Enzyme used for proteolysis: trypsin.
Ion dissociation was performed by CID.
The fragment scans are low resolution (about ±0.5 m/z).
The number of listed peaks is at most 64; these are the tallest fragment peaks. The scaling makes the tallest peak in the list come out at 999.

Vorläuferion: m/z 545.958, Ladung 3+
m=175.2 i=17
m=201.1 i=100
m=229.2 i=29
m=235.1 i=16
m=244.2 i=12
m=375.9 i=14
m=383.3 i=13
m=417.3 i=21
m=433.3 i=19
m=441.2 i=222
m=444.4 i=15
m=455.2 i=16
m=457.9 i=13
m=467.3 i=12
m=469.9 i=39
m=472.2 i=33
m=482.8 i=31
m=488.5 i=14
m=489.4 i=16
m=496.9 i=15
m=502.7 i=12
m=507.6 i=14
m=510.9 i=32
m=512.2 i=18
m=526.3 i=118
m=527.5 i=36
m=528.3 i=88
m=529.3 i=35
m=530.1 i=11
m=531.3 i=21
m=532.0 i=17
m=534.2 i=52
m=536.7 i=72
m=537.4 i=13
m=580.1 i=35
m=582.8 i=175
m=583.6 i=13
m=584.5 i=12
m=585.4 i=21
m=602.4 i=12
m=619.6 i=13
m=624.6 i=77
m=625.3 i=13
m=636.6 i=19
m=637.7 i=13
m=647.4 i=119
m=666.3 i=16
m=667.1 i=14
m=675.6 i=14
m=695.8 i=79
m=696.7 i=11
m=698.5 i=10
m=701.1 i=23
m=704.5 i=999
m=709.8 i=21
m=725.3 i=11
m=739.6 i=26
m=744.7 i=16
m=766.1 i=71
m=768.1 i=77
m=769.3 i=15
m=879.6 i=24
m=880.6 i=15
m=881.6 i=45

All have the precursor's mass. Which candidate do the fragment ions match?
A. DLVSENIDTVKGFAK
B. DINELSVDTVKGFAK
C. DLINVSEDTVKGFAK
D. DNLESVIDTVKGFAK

Candidate B, DINELSVDTVKGFAK. b and y ions that find a matching peak: 7 for A, 12 for B, 7 for C and 8 for D.

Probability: 99%
Assigned peaks:
| m/z | ion |
|---|---|
| 704.5 | y13++ |
| 582.8 | y11++ |
| 647.4 | y12++ |
| 526.3 | y10++ |
| 201.1 | a2 or y2-NH3 |
| 472.2 | b4 |
| 482.8 | y9++ |
| 229.2 | b2 |
| 709.8 | b13++ |
| 585.4 | b5 |